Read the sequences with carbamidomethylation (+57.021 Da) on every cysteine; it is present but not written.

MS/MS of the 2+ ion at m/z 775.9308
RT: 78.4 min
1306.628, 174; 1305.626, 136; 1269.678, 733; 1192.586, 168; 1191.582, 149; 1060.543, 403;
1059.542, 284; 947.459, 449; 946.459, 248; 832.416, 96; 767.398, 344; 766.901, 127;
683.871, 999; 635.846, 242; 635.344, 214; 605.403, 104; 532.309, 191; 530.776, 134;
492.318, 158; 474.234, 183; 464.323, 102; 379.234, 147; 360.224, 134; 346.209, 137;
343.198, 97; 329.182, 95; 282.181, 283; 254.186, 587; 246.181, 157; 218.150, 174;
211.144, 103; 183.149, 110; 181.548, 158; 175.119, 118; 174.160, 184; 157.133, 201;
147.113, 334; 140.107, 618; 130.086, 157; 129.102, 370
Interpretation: K[Propionyl]PPLLNNADSVQAK
Confidence: 90%
Also possible: none
Modified residues: propionylation on K1
Precursor error: +0.4 ppm
From protein: Poly [ADP-ribose] polymerase 1 (PARP1, P09874)
Residues: 748-761
Peaks accounted for:
- y1, 147.113
- y2, 218.150
- y3, 346.209
- y5, 532.309
- y8, 832.416
- y9, 946.459
- y10, 1059.542
- y12, 1269.678
- y12 2+, 635.344
- y13 2+, 683.871
- b2, 282.181
- b3, 379.234
- b4, 492.318
- b5, 605.403
- y1-H2O, 129.102
- y1-NH3, 130.086
- y3-NH3, 329.182
- a1, 157.133
- a2, 254.186
- a4, 464.323
- int. PL-CO, 183.149
- int. PL, 211.144
- y12 2+ 13C, 635.846

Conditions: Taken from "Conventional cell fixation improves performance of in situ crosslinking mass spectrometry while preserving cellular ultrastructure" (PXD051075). The study's record names Escherichia coli and Homo sapiens. Sample details: strain: A549; material: cells; treatment: 4% formaldehyde fixation; dose: 1 mM labeling reagent; time: 30 min labeling; medium: Ham's F-12K with 10% FBS. Proteins were proteolysed with trypsin. The measurements used Orbitrap Eclipse as the mass spectrometer and HCD for fragmentation.